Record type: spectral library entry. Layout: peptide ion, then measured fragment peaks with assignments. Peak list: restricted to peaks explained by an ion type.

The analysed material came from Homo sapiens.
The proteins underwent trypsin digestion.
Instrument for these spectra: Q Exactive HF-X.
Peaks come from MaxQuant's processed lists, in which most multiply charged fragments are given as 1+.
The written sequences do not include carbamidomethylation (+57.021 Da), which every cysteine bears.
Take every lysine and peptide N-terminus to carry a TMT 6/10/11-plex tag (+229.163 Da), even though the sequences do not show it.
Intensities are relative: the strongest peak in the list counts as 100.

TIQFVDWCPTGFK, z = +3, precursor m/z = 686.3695
101.071;2 [Q immonium]
120.081;22 [F immonium]
133.043;22 [C(cam) immonium]
159.092;77 [W immonium]
171.113;10 [internal PT-CO]
181.097;2 [internal PT-H2O]
199.108;6 [internal PT]
215.103;3 [internal VD]
230.170;30 [whole tag]
238.119;3 [internal PTG-H2O]
242.150;2 [internal IQ]
256.129;2 [internal PTG]
258.091;2 [internal CP]
274.119;10 [internal DW-CO]
302.113;7 [internal DW]
303.222;3 [a1+]
331.217;14 [b1+]
362.171;4 [internal FVD]
375.203;2 [internal QFV]
376.275;33 [y1+]
416.307;4 [a2+]
444.302;23 [b2+]
523.344;18 [y2+]
544.365;5 [a3+]
572.361;56 [b3+]
580.366;42 [y3+]
663.403;4 [y4-H2O+]
681.414;33 [y4+]
691.435;8 [a4+]
702.404;3 [b4-NH3+]
719.430;48 [b4+]
760.456;6 [y5-H2O+]
778.466;92 [y5+]
790.504;4 [a5+]
818.497;20 [b5+]
933.525;100 [b6+]
938.496;7 [y6+]
1091.609;6 [a7+]
1119.603;9 [b7+]
Match confidence: high, 99%